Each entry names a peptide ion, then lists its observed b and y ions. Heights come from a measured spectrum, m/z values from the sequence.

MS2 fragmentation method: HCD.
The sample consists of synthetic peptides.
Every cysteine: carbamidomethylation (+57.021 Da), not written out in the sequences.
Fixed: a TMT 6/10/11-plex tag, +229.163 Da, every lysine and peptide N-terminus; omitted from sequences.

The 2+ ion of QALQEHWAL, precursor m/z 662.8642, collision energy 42
203.139,2 [y2+];358.229,28 [b1+];
429.266,57 [b2+];468.759,35 [b6++];
526.277,2 [y4+];542.350,64 [b3+];
561.798,3 [b7++];597.317,3 [b8++];
670.409,72 [b4+];799.451,100 [b5+];
936.510,8 [b6+]

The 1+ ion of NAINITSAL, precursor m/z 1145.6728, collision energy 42
344.213,100 [b1+];415.250,98 [b2+];
528.334,36 [b3+];642.377,45 [b4+];
755.461,4 [b5+];856.509,1 [b6+]

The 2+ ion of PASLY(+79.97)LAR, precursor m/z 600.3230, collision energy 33
175.119,100 [y1+];246.156,9 [y2+];
359.240,8 [y3+];398.260,28 [b2+];
485.292,15 [b3+];598.376,36 [b4+];
602.270,7 [y4+];715.354,8 [y5+];
802.386,24 [y6+];841.406,43 [b5+];
873.423,14 [y7+];954.490,28 [b6+];
1025.527,54 [b7+]

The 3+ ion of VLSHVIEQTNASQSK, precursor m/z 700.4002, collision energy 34
329.239,4 [b1+];333.710,100 [b4++];
376.276,17 [y1+];383.245,74 [b5++];
439.787,23 [b6++];442.323,5 [b2+];
463.308,35 [y2+];504.308,35 [b7++];
529.355,15 [b3+];568.337,23 [b8++];
591.366,19 [y3+];618.861,7 [b9++];
666.414,33 [b4+];675.883,7 [b10++];
678.398,38 [y4+];711.401,10 [b11++];
749.435,17 [y5+];754.917,1 [b12++];
765.482,20 [b5+];863.478,16 [y6+];
878.566,10 [b6+];964.526,12 [y7+];
1007.609,6 [b7+];1092.585,5 [y8+];
1135.667,2 [b8+];1221.627,6 [y9+];
1334.711,2 [y10+]

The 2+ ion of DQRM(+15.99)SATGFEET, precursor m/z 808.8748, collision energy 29
120.066,7 [y1+];249.108,6 [y2+];
345.197,100 [b1+];467.734,2 [b6++];
473.256,3 [b2+];518.258,9 [b7++];
546.769,3 [b8++];620.303,18 [b9++];
629.357,6 [b3+];683.288,5 [y6+];
684.824,66 [b10++];749.346,86 [b11++];
776.392,36 [b4+];934.461,5 [b6+];
1092.531,3 [b8+];1272.552,23 [y11+];
1368.641,5 [b10+]

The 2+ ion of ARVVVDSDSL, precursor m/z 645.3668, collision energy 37
132.102,8 [y1+];219.134,14 [y2+];
377.760,6 [b5++];435.274,79 [b6++];
457.308,2 [b2+];478.790,6 [b7++];
536.303,100 [b8++];556.377,1 [b3+];
579.819,23 [b9++];655.445,3 [b4+];
754.514,3 [b5+];869.541,8 [b6+];
956.573,2 [b7+];1071.600,9 [b8+];
1158.632,2 [b9+]